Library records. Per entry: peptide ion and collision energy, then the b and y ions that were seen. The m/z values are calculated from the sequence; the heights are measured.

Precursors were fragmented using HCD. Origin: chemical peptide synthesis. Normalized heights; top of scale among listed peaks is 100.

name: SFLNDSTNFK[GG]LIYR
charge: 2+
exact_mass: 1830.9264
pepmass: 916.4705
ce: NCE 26
#Peak m/z	Relative	ion
175.119	34	y1
235.108	62	b2
338.182	100	y2
348.192	22	b3
451.266	50	y3
564.350	70	y4
577.262	22	b5
742.878	67	y11++
799.420	90	y12++
806.488	40	y5
872.954	19	y13++
953.557	26	y6
1067.600	45	y7
1168.647	39	y8
1255.679	68	y9
1268.591	16	b10
1370.706	38	y10
1484.749	60	y11
1494.759	20	b12

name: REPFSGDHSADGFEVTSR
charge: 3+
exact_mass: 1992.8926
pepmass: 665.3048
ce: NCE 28
#Peak m/z	Relative	ion
175.119	12	y1
262.151	3	y2
286.151	10	b2
363.199	13	y3
462.267	24	y4
463.709	98	b8++
507.225	100	b9++
530.272	3	b4
542.744	30	b10++
600.257	94	b11++
603.281	38	y11++
617.304	3	b5
628.768	41	b12++
674.326	3	b6
689.305	3	y13++
702.302	13	b13++
738.378	22	y6
766.824	25	b14++
789.353	99	b7
795.400	66	y7
816.358	8	b15++
854.882	11	y16++
910.427	59	y8
926.411	8	b8
981.464	62	y9
1068.496	63	y10

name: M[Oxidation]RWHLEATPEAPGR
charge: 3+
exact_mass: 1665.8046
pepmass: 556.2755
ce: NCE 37
#Peak m/z	Relative	ion
165.100	1	y3++
175.119	19	y1
232.140	2	y2
304.144	4	b2
313.666	30	y6++
314.145	45	b4++
329.193	24	y3
364.190	1	y7++
370.687	21	b5++
400.230	58	y4
435.208	47	b6++
470.727	19	b7++
490.223	4	b3
521.250	3	b8++
529.273	29	y5
626.326	100	y6
627.282	55	b4
727.373	11	y7
740.366	4	b5
798.410	18	y8
869.409	4	b6
927.453	13	y9
940.446	1	b7
1040.537	3	y10
1041.493	2	b8

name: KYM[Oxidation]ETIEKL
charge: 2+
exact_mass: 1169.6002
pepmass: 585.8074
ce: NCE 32
#Peak m/z	Relative	ion
132.102	12	y1
260.197	96	y2
292.166	12	b2
335.149	4	b5++
389.239	23	y3
439.201	12	b3
502.324	8	y4
520.260	8	b8++
568.244	15	b4
603.371	12	y5
669.291	35	b5
732.414	12	y6
782.375	65	b6
879.449	27	y7
911.418	100	b7
1039.513	12	b8
1042.513	27	y8

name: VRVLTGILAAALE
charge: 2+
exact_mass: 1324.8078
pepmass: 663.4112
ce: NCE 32
#Peak m/z	Relative	ion
148.060	22	y1
261.145	50	y2
332.182	5	y3
355.245	2	b3
370.245	10	b7++
403.219	3	y4
426.787	61	b8++
462.305	100	b9++
468.329	3	b4
474.256	1	y5
497.824	34	b10++
533.343	5	b11++
569.377	3	b5
626.398	4	b6
739.482	36	b7
852.567	30	b8
923.604	29	b9
994.641	31	b10
1065.678	84	b11
1178.762	4	b12

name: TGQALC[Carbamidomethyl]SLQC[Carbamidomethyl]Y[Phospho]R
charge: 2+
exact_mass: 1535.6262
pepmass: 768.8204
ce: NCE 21
#Peak m/z	Relative	ion
175.119	44	y1
287.135	35	b3
358.172	47	b4
418.149	10	y2
471.256	59	b5
578.179	31	y3
625.757	7	y9++
631.287	33	b6
689.786	39	y10++
706.238	31	y4
718.319	10	b7
819.322	11	y5
831.403	26	b8
906.354	79	y6
959.461	12	b9
1066.385	100	y7
1179.469	60	y8
1250.506	57	y9
1362.522	14	b11

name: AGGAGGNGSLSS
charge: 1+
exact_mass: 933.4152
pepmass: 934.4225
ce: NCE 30
#Peak m/z	Relative	ion
186.087	13	b3
193.082	11	y2
306.166	15	y3
314.146	22	b5
371.167	72	b6
485.210	39	b7
542.232	37	b8
564.262	100	y6
629.264	89	b9
742.348	76	b10
749.342	41	y9
829.380	65	b11

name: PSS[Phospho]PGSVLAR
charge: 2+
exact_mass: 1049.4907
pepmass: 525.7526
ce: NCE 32
#Peak m/z	Relative	ion
175.119	9	y1
185.092	11	b2
246.156	6	y2
350.211	24	y7++
352.090	29	b3
359.240	11	y3
458.309	9	y4
506.165	1	b5
545.341	35	y5
602.362	25	y6
699.415	100	y7
866.413	6	y8
953.445	9	y9